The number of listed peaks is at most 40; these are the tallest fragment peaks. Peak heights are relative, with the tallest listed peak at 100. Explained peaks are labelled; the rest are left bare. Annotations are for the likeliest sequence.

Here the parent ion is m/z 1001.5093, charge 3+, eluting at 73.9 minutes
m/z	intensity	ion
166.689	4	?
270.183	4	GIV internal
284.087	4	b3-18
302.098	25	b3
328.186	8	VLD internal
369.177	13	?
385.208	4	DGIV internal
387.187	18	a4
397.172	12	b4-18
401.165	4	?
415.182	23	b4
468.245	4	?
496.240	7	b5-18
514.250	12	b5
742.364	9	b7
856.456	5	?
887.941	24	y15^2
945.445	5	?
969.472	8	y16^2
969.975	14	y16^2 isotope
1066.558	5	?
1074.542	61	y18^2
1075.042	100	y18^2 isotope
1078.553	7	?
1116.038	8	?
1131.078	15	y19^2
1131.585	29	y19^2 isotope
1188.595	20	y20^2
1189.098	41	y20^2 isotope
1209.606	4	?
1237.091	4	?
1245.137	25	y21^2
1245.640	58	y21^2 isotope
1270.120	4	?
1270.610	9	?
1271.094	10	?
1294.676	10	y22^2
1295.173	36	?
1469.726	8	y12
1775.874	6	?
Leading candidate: EDGIVLDLPLYPAHPQDFHEVEDLIK, 90%
Modified residues: none; Molecular formula: C138H208N32O43; Monoisotopic mass: 3001.5073 Da; Mass error: -0.4 ppm; Matched intensity: 81%; Bond coverage: 9 of 25; Organism: Homo sapiens; Neutral mass: 3001.506 Da

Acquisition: Species sampled: Homo sapiens. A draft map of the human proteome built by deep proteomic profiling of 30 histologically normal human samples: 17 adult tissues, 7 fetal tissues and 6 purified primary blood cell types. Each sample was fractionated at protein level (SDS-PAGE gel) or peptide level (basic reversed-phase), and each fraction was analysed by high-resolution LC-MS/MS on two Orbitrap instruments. Recorded for this sample: clinical group: histologically normal; time: adult; material: liver; extract: basic reversed-phase peptide fractionation; method: basic reversed-phase fractionation, LTQ Orbitrap Velos; fraction: 23. Fragmentation mode: HCD.